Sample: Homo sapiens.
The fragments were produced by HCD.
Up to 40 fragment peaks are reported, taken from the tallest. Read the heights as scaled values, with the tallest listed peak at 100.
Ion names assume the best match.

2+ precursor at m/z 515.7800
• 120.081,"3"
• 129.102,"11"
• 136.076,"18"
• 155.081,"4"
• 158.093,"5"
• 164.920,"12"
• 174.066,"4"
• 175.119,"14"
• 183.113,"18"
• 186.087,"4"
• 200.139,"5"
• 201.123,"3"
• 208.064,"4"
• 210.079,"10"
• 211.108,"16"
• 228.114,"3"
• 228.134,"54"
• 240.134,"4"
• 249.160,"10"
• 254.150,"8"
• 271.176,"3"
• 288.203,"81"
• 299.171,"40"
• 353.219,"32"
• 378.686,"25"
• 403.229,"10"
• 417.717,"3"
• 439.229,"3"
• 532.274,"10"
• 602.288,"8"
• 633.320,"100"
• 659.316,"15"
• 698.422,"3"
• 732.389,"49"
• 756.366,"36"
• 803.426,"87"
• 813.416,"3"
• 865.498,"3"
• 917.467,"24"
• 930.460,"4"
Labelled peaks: 158.093: y1-17 | 175.119: y1 | 183.113: int VT-18 | 186.087: int NA | 200.139: a2 | 201.123: int VT | 211.108: b2-17 | 228.134: b2 | 271.176: a3 | 288.203: y2 | 299.171: b3 | 403.229: y3 | 532.274: y4 | 633.320: y5 | 732.389: y6 | 803.426: y7 | 917.467: y8
Possible identities:
1) LNAVTEDLR, 0.99
Modified residues: none | Monoisotopic mass: 1029.5455 Da | Error: -0.0 ppm | Cleavages seen: 8 of 8 | Source protein: Scavenger receptor class A member 5 (SCARA5, Q6ZMJ2) | Residues: 280-288 | Observed mass: 1029.545 Da | Residues the ladder does not order: none